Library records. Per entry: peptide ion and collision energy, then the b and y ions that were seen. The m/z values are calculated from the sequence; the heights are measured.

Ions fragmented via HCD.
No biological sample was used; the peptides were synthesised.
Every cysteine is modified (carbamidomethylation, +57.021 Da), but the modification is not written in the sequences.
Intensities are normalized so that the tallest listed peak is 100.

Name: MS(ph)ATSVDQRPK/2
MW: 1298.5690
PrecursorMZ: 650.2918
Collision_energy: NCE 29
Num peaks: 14
244.1656 25 y2
299.0461 6 b2
400.2667 11 y3
415.2299 11 y7 2+
465.7538 19 y8 2+
471.1309 3 b4
501.2724 23 y9 2+
528.3253 100 y4
584.7715 6 y10 2+
643.3522 88 y5
742.4206 37 y6
829.4526 81 y7
930.5003 57 y8
1001.5374 10 y9

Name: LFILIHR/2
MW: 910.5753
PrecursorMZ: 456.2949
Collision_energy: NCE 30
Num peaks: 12
175.1190 21 y1
261.1598 57 b2
269.6766 4 y4 2+
312.1779 16 y2
326.2187 15 y5 2+
374.2438 12 b3
399.7529 8 y6 2+
425.2619 40 y3
487.3279 2 b4
538.3460 83 y4
651.4301 100 y5
798.4985 23 y6

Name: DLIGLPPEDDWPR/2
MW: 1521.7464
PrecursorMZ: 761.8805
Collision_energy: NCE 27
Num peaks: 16
229.1183 14 b2
272.1717 2 y2
342.2024 8 b3
399.2238 51 b4
457.7038 1 y7 2+
458.2510 6 y3
506.2302 58 y8 2+
512.3079 15 b5
562.7722 2 y9 2+
573.2780 3 y4
647.8250 1 y11 2+
688.3049 1 y5
914.4003 6 y7
1011.4531 100 y8
1124.5371 2 y9
1181.5586 12 y10

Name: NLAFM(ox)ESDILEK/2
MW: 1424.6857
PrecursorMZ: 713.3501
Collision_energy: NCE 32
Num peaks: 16
147.1128 38 y1
228.1343 100 b2
276.1554 14 y2
299.1714 58 b3
389.2395 20 y3
446.2398 5 b4
490.7339 8 y8 2+
502.3235 15 y4
564.2681 11 y9 2+
599.7866 2 y10 2+
617.3505 7 y5
704.3825 26 y6
833.4251 34 y7
980.4605 34 y8
1127.5289 41 y9
1198.5660 41 y10

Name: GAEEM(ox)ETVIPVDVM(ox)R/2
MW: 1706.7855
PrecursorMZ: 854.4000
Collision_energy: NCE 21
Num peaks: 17
322.1544 2 y2
387.1510 1 b4
421.2228 2 y3
534.1865 3 b5
536.2497 6 y4
661.3282 2 y11 2+
663.2290 5 b6
725.8494 2 y12 2+
732.3709 100 y6
764.2767 5 b7
863.3452 16 b8
944.5234 6 y8
976.4292 34 b9
1045.5710 6 y9
1172.5504 2 b11
1174.6136 3 y10
1321.6490 1 y11

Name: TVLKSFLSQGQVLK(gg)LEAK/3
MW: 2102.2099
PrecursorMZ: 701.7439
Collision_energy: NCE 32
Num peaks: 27
147.1128 27 y1
201.1234 73 b2
218.1499 31 y2
314.2074 9 b3
347.1925 12 y3
408.2529 7 y6 2+
457.7871 6 y7 2+
460.2766 35 y4
529.3344 5 b5
531.3031 8 b10 2+
595.3324 5 b11 2+
644.8666 6 b12 2+
676.4028 22 b6
702.4145 100 y5
789.4869 20 b7
815.4985 88 y6
831.4647 11 y14 2+
876.5189 11 b8
895.5121 7 y15 2+
914.5670 49 y7
952.0542 6 y16 2+
1004.5775 7 b9
1042.6255 11 y8
1061.5990 7 b10
1099.6470 33 y9
1189.6576 9 b11
1314.7375 5 y11